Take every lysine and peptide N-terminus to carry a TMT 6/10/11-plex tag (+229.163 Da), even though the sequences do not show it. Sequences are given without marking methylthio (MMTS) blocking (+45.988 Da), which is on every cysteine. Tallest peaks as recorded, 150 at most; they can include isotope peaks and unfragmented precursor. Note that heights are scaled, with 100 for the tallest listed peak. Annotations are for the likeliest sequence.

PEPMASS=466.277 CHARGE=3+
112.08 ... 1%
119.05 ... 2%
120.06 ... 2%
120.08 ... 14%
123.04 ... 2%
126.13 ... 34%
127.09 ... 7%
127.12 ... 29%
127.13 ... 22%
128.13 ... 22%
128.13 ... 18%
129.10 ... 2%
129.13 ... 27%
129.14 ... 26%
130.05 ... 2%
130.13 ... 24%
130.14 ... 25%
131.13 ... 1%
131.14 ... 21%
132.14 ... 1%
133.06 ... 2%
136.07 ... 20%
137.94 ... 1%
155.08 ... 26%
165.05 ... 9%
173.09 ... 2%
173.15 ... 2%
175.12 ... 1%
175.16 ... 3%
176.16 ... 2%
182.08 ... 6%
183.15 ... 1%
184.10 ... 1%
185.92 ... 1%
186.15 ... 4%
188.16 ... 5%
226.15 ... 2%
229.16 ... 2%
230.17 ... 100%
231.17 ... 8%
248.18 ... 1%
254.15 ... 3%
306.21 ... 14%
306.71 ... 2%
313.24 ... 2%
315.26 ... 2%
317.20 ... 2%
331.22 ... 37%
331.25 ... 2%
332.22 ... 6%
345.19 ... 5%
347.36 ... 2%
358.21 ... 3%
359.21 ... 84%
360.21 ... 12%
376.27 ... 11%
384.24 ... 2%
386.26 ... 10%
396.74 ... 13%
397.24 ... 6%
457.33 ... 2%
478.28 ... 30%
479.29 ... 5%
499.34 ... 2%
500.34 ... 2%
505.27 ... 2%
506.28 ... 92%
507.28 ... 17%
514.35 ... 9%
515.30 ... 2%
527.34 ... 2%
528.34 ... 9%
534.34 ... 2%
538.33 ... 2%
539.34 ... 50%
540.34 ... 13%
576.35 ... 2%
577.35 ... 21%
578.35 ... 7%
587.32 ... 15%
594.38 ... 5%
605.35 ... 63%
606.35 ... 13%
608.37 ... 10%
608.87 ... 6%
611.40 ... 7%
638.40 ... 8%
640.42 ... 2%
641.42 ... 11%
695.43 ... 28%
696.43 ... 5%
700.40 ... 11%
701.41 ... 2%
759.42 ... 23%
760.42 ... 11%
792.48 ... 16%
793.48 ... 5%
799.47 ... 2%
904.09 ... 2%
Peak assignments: intact tag = 230.17 | b2 = 506.28 | b1 = 359.21 | b3 = 605.35 | y2 = 539.34 | a1 = 331.22 | reporter ion = 126.13 | a2 = 478.28 | reporter ion = 127.12 | y4 = 695.43 | reporter ion = 129.13 | reporter ion = 129.14 | int(PG) = 155.08 | reporter ion = 130.14 | reporter ion = 130.13 | b5 = 759.42 | reporter ion = 128.13 | reporter ion = 127.13 | a3 = 577.35 | reporter ion = 131.14 | Imm-Y = 136.07 | reporter ion = 128.13 | b2 isotope = 507.28 | y5 = 792.48 | Imm-F = 120.08 | y2 isotope = 540.34 | y5++ = 396.74 | b3 isotope = 606.35 | b1 isotope = 360.21 | b5 isotope = 760.42 | b7++ = 608.37 | int(GVK) = 514.35 | y3 = 638.40 | intact tag isotope = 231.17 | int(PGVK) = 611.40 | int(PG-CO) = 127.09 | a3 isotope = 578.35 | y1 = 182.08 | b7++ isotope = 608.87 | a1 isotope = 332.22 | y5++ isotope = 397.24 | y5 isotope = 793.48 | a2 isotope = 479.29 | y4 isotope = 696.43 | int(VPG) = 254.15 | int(VK) = 457.33 | reporter ion = 131.13 | reporter ion isotope = 132.14
Peptide call: EFVPGVKY 99%
Mods: only the fixed ones; Explained intensity: 85%; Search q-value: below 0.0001; Residues the ladder does not order: none

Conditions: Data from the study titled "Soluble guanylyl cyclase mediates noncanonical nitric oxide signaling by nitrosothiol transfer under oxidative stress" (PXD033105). Organisms in this study: Mus musculus and Rattus norvegicus. Protein cleavage by trypsin. Instrument = Q Exactive HF.